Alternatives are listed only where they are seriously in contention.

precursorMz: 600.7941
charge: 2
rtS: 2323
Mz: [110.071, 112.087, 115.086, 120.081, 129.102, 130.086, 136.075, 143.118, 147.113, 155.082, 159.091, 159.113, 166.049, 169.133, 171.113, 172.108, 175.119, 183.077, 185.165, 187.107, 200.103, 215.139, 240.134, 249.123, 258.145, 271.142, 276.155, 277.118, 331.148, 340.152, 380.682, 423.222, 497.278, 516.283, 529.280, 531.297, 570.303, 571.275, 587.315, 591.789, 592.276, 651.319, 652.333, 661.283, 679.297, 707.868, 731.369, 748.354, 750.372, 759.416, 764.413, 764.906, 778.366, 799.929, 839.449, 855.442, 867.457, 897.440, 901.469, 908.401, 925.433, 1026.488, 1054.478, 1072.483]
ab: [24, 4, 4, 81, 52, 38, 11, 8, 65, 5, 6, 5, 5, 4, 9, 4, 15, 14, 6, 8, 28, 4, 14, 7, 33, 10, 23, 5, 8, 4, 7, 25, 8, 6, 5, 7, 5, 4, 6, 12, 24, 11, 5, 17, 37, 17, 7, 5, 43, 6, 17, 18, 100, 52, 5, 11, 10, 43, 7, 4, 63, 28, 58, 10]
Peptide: RNCFASVFEK
Confidence: firm
PTMs: none | Formula: C53H81N15O15S | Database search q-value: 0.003 | Order not shown by the fragments: R1-S6
Assignments:
mz,ion
147.113,y1
276.155,y2
423.222,y3
679.297,b6
340.152,b6(2+)
778.366,b7
925.433,b8
1054.478,b9
129.102,y1-H2O
130.086,y1-NH3
258.145,y2-H2O
661.283,b6-H2O
331.148,b6-H2O(2+)
380.682,b7-H2O(2+)
908.401,b8-NH3
750.372,a7
897.440,a8
1026.488,a9
591.789,precursor-H2O(2+)
159.113,int. SV-CO
187.107,int. SV
249.123,int. FE-CO
277.118,int. FE
112.087,Imm-R-NH3
120.081,Imm-F

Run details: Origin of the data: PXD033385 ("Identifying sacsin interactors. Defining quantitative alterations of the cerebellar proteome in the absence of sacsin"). Organisms in this study: Homo sapiens and Mus musculus. Conditions of this sample: strain: C57BL/6; material: cerebellum; genotype: wild type; extract: whole tissue lysate (8 M urea); method: Orbitrap Exploris 480. The protease here was trypsin. For these spectra the fragmentation method was HCD.